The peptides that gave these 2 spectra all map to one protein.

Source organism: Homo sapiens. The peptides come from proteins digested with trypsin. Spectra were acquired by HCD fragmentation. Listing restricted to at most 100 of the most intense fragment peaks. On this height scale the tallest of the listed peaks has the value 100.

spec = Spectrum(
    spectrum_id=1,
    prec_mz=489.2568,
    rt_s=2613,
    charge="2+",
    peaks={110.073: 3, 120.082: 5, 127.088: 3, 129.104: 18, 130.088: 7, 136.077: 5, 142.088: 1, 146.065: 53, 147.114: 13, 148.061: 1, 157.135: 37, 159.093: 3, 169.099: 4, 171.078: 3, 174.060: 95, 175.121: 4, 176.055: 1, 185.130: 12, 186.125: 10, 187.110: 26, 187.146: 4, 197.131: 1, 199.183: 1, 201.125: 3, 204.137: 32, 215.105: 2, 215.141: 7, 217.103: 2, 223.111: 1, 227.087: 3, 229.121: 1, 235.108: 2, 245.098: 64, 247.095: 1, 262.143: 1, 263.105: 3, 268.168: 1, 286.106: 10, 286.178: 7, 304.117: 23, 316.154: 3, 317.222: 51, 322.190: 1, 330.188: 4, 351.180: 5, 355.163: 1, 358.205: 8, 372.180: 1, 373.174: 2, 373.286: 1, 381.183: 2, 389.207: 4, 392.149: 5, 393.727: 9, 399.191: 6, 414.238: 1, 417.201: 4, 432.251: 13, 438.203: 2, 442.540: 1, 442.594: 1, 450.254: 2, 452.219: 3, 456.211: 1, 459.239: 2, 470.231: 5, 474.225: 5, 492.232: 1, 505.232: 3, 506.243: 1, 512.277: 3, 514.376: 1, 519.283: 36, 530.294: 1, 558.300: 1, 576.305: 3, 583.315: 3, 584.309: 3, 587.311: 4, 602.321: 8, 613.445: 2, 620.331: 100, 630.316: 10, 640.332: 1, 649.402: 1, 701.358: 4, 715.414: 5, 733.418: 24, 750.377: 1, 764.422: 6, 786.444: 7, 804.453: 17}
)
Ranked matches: {"[+42.0106]-MALTSDLGK": 0.99}
Interpreted peaks: y1-H2O+ 129.104, y1-NH3+ 130.088, a1+ 146.065, y1+ 147.114, int AL-CO 157.135, b1+ 174.060, int AL 185.130, y2-H2O+ 186.125, y2-NH3+ 187.110, int LT-CO 187.146, int LT-H2O 197.131, int DL-CO 201.125, y2+ 204.137, int LT 215.141, a2+ 217.103, b2-H2O+ 227.087, int DL 229.121, b2+ 245.098, int ALT-H2O 268.168, int TSD-H2O 286.106, int ALT 286.178, int TSD 304.117, int SDL 316.154, y3+ 317.222, a3+ 330.188, y7-H2O++ 358.205, int SDLG 373.174, y8-H2O++ 393.727, y4-H2O+ 414.238, int LTSD 417.201, y4+ 432.251, y5+ 519.283, y6-H2O+ 602.321, y6+ 620.331, y7-H2O+ 715.414, y7+ 733.418, y8-H2O+ 786.444, y8+ 804.453

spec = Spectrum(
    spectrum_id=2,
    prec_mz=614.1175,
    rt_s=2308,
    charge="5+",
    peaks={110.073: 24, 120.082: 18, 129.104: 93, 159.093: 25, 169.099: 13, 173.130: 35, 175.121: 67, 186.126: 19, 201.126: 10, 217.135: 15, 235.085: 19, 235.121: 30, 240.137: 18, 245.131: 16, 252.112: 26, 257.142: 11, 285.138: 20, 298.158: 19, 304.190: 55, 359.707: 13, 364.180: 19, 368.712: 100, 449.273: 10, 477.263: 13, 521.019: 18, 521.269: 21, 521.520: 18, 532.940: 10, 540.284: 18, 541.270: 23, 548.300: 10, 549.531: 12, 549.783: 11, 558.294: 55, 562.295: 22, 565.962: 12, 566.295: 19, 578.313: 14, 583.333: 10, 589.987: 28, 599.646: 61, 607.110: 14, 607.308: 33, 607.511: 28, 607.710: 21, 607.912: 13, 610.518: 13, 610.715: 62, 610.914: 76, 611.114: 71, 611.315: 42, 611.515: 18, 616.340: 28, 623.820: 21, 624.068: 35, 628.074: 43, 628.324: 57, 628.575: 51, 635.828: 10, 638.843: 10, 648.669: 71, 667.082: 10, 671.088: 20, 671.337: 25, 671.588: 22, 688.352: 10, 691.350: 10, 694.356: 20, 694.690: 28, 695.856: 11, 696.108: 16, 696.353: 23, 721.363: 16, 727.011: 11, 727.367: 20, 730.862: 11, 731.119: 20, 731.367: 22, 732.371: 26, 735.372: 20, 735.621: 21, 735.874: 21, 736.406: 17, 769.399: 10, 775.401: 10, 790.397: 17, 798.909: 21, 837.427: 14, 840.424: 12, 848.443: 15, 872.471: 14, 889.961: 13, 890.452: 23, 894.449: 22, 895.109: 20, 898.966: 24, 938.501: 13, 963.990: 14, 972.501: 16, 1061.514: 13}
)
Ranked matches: {"KGTVGDWKNHFTVAQNERFDEIYRR": 0.99}
Interpreted peaks: H immonium 110.073, F immonium 120.082, W immonium 159.093, b2-NH3+ 169.099, int TV-CO 173.130, y1+ 175.121, b2+ 186.126, int TV 201.126, int NH 252.112, int HF-CO 257.142, int HF 285.138, y4++ 304.190, y5-H2O++ 359.707, b7-NH3++ 364.180, y5++ 368.712, y3-NH3+ 477.263, y12+++ 532.940, b6-H2O+ 540.284, b6-NH3+ 541.270, b6+ 558.294, b10++ 562.295, y13+++ 565.962, y13+++ 13C 566.295, y14+++ 599.646, parent-H2O^5 610.518, parent-NH3^5 610.715, parent-NH3^5 13C 610.914, parent-NH3^5 13C2 611.114, parent-NH3^5 13C3 611.315, b11++ 635.828, y15+++ 648.669, y16+++ 694.356, y16+++ 13C 694.690, b13-NH3++ 727.367, y17+++ 732.371, y12-NH3++ 790.397, y12++ 798.909, y13++ 848.443, b8+ 872.471, y14-H2O++ 889.961, y14-NH3++ 890.452, y21+++ 894.449, y14++ 898.966, y15-NH3++ 963.990, y15++ 972.501

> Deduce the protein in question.
Sulfotransferase 1C2 (SULT1C2, O00338).

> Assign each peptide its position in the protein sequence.
MALTSDLGK (1-9), KGTVGDWKNHFTVAQNERFDEIYRR (259-283).

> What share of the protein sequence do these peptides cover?
Coverage: 34 of 296 residues, 11%.